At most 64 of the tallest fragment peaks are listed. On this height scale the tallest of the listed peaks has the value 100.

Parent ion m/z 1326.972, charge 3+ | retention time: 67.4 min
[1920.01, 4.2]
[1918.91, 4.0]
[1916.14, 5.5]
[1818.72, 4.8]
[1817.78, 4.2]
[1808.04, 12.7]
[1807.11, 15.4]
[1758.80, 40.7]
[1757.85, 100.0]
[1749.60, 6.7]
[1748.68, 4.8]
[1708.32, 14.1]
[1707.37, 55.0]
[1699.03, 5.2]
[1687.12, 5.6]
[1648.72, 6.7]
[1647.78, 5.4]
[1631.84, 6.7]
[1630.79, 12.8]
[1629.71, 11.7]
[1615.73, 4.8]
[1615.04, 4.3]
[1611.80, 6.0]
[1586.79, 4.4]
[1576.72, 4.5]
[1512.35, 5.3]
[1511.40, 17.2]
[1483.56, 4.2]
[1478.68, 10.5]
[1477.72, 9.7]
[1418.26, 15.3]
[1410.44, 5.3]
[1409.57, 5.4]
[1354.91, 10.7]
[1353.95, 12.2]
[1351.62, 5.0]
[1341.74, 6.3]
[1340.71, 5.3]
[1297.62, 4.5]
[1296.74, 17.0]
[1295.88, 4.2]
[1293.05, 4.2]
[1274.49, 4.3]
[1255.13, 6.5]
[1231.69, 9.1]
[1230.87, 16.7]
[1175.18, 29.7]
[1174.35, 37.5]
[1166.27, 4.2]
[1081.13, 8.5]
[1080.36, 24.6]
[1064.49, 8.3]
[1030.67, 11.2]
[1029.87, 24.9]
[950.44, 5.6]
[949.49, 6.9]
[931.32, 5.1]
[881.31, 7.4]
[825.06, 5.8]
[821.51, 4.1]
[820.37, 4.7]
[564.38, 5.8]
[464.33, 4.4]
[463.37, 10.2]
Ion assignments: 820.37 [y7], 1648.72 [y30^2], 1029.87 [b20^2], 1630.79 [b31^2], 463.37 [b5-H2O], 564.38 [b6-H2O], 1341.74 [b25-H2O^2], 464.33 [b5-H2O iso1]
Candidate sequences:
1) NAHSATTWSGQYVGGAEARINTQWLLTSGTTEAN[Deamidated]AWK (possible, 45%)
2) NAHSATTWSGQYVGGAEARIN[Deamidated]TQWLLTSGTTEANAWK (unlikely, 10%)
3) NAHSATTWSGQYVGGAEARINTQ[Deamidated]WLLTSGTTEANAWK (unlikely, 10%)
4) NAHSATTWSGQ[Deamidated]YVGGAEARINTQWLLTSGTTEANAWK (unlikely, 5%)
Observed mass: 3977.894 Da

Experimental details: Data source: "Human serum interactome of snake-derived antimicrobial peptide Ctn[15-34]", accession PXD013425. The sample was taken from Homo sapiens. Protein digestion was performed with trypsin. Setup: LTQ Orbitrap Velos, CID. Fragment masses are of low resolution, good to about 0.5 m/z.